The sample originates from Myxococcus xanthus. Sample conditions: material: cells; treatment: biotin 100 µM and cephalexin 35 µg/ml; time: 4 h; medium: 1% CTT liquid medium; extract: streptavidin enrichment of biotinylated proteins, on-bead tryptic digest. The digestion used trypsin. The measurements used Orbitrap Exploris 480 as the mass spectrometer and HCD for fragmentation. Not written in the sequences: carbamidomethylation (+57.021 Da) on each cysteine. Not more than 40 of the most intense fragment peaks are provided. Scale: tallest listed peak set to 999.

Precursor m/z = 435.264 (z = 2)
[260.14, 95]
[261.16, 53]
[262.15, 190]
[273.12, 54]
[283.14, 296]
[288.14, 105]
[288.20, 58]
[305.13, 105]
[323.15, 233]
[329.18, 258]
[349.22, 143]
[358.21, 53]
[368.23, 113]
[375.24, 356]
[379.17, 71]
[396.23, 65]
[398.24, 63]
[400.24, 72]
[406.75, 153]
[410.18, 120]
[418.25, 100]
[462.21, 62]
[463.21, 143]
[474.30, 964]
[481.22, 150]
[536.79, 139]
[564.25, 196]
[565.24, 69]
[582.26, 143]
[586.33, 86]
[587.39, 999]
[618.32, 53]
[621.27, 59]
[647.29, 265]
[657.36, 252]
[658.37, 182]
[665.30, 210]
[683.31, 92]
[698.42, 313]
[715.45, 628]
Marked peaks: y2 +SR at 262.15, y3 +L at 375.24, y4 +V at 474.30, y5 +I at 587.39, y6 +Q at 715.45, y7(2+) +P at 406.75, b3 +GPQ at 283.14, b4 +I at 396.23, y3-17 at 358.21, y6-17 at 698.42, y6-18(2+) at 349.22, y7-17(2+) at 398.24, a4 at 368.23
Candidates:
1) GPQIVLSR, probability 0.99
Mods: none | Molecular formula: C38H68N12O11 | Theoretical neutral mass: 868.5131 Da | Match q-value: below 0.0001 | Observed mass: 868.513 Da | Order not shown by the fragments: S7-R8